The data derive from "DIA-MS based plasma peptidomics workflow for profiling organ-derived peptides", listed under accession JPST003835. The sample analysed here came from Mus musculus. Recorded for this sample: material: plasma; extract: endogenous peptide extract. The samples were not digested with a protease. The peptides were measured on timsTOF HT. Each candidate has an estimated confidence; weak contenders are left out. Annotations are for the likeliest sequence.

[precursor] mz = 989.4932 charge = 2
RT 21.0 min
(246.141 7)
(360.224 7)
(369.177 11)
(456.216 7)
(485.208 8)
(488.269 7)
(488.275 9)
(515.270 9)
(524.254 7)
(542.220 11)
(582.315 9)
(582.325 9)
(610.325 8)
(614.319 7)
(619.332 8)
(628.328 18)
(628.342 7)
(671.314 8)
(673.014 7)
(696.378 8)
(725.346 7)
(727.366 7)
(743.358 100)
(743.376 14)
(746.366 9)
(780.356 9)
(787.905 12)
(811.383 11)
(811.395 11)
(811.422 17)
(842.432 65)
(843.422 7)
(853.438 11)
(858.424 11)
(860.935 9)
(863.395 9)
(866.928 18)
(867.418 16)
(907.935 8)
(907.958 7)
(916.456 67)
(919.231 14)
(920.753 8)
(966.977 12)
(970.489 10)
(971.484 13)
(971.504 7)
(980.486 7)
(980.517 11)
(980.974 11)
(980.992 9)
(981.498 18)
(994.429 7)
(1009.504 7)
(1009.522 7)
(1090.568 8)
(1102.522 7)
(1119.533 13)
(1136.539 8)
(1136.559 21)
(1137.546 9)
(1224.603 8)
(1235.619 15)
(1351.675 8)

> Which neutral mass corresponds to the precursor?
Applying (m/z − 1.00728) × 2 yields 1976.972 Da.

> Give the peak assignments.
y2 246.141
y4 488.269
y7 842.432
y8 970.489
y11 1235.619
y15(2+) 860.935
b5 628.328
b6 743.358
b10 1136.559
b15(2+) 866.928
b16(2+) 916.456
y6-18 727.366
b3-17 369.177
b5-18 610.325
b6-18 725.346
b10-17 1119.533
b15-17(2+) 858.424
b16-17(2+) 907.935
precursor-18(2+) 980.486
precursor-17(2+) 980.974
y8+i 971.484
precursor-18(2+)+i 980.992
precursor-18(2+)+2i 981.498

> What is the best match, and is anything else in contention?
EQKEIDPPAQPQEEIVQ
Est. probability: 0.99

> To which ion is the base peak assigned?
Ion: b6. m/z: 743.358. Corresponds to the first 6 residues (EQKEID), charge 1+.

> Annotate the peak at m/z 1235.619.
The peak at m/z 1235.619 is y11: the last 11 residues (PPAQPQEEIVQ), charge 1+.

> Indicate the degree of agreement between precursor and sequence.
With a calculated m/z of 989.4918, the error comes to +1.4 ppm.

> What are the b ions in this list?
b5, b6, b10, b15 and b16.